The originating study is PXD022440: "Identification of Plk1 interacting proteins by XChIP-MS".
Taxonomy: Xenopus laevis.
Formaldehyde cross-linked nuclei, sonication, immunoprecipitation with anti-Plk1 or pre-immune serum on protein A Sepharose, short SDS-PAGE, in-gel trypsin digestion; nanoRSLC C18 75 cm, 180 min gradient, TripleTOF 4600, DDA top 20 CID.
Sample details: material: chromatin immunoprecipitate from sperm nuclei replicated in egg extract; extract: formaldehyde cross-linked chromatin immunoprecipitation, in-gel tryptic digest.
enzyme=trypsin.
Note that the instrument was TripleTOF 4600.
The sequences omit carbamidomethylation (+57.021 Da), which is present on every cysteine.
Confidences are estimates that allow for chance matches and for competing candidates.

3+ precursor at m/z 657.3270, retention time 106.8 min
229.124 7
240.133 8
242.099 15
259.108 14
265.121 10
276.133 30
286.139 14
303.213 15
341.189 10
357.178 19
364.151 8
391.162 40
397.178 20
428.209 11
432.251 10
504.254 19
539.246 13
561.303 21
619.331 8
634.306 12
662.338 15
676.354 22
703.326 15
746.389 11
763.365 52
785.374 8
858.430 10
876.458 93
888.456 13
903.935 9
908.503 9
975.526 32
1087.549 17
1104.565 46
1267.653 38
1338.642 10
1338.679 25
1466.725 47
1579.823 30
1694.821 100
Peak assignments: 303.213 = y2 | 432.251 = y3 | 561.303 = y4 | 763.365 = y6 | 876.458 = y7 | 975.526 = y8 | 1104.565 = y9 | 634.306 = y10^2+ | 1338.642 = y11 | 1466.725 = y13 | 1579.823 = y14 | 1694.821 = y15 | 276.133 = b2 | 391.162 = b3 | 504.254 = b4 | 858.430 = y7-H2O | 1087.549 = y9-NH3 | 259.108 = b2-NH3 | 357.178 = QDL internal | 364.151 = AYE internal
Putative peptide: FQDLGAAYEVLSDEEKR - 0.99
Modified residues: none | Calculated mass: 1968.9429 Da | Precursor error: +8.3 ppm | Matched intensity: 69% | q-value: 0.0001 | Order not shown by the fragments: F1-Q2, G5-A6, S12-D13, K16-R17